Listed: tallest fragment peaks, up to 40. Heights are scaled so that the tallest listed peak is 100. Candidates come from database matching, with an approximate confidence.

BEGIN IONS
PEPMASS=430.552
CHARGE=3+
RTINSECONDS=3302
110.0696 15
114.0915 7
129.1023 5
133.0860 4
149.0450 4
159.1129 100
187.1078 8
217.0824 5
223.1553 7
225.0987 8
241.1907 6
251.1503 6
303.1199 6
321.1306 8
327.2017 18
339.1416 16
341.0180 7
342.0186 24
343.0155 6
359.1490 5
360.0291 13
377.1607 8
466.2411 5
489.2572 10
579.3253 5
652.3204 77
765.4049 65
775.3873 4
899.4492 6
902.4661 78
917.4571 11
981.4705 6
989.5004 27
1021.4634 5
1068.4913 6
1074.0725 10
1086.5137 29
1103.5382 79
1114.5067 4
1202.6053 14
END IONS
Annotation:
  110.0696 imm H
  159.1129 a2
  187.1078 b2
  223.1553 internal-HI-CO
  225.0987 internal-SH
  251.1503 internal-HI
  321.1306 internal-NSH-H2O
  339.1416 internal-NSH
  489.2572 y3
  652.3204 y4
  765.4049 y5
  902.4661 y6
  989.5004 y7
  1086.5137 y8-NH3
  1103.5382 y8
  1202.6053 y9
Peptide call: SVNSHIYQRW
Certainty: 0.99
Molecular formula: C58H84N18O16
Share of listed intensity explained: 75%
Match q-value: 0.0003
From protein: Sterile alpha motif domain-containing protein 9-like (SAMD9L, Q8IVG5)
Protein positions: 581-590
Protein's organism: Homo sapiens

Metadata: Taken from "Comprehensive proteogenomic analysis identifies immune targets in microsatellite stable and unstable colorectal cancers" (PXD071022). Biological source: Homo sapiens. Sample details: material: primary tumor tissue (large intestine); clinical group: colorectal adenocarcinoma; extract: HLA class I peptides (W6/32 immunoprecipitation). No protease digestion was performed before the peptides were measured. MS instrument: Orbitrap Ascend.